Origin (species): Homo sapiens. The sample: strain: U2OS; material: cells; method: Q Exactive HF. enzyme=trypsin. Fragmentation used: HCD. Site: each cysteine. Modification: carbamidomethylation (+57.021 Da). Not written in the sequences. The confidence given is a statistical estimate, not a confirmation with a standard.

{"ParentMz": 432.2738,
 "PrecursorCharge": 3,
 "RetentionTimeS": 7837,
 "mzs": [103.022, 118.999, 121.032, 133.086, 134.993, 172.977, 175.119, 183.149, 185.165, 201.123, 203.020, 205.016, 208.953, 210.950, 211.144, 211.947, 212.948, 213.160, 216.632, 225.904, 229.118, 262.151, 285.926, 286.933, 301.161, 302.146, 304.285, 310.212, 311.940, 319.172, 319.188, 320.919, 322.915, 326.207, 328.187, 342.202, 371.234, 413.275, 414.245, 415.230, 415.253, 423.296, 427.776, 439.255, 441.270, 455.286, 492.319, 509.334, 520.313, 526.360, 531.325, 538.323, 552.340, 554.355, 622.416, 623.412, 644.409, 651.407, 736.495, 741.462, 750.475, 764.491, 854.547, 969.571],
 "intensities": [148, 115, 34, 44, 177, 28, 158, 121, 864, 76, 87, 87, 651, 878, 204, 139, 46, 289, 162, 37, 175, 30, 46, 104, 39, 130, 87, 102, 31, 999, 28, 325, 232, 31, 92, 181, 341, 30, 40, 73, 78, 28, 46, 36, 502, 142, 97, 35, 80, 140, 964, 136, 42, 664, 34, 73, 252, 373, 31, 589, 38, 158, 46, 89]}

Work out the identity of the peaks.
m/z 175.119: y1
m/z 183.149: int. LP-CO
m/z 185.165: a2
m/z 201.123: int. LD-CO
m/z 211.144: int. LP
m/z 213.160: b2
m/z 216.632: y4(2+)
m/z 229.118: int. LD
m/z 262.151: y2
m/z 301.161: y3-H2O
m/z 302.146: y3-NH3
m/z 310.212: int. PLV
m/z 319.172: y3
m/z 342.202: int. ILD
m/z 371.234: y7(2+)
m/z 413.275: a4
m/z 414.245: y4-H2O
m/z 415.230: y4-NH3
m/z 423.296: int. LPLV
m/z 427.776: y8(2+)
m/z 439.255: int. LDLP
m/z 441.270: b4
m/z 455.286: int. ILDL
m/z 526.360: a5
m/z 531.325: y5
m/z 554.355: b5
m/z 623.412: a6
m/z 644.409: y6
m/z 651.407: b6
m/z 736.495: a7
m/z 741.462: y7
m/z 764.491: b7
m/z 854.547: y8
m/z 969.571: y9

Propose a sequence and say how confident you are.
VILDLPLVIGSR [0.99]

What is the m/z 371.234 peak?
For m/z 371.234, the assignment is y7(2+): the last 7 residues (PLVIGSR), charge 2+.

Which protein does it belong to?
Thioredoxin-interacting protein (TXNIP, Q9H3M7), residues 288 to 299.

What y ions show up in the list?
y1, y2, y3, y4, y5, y6, y7, y8 and y9.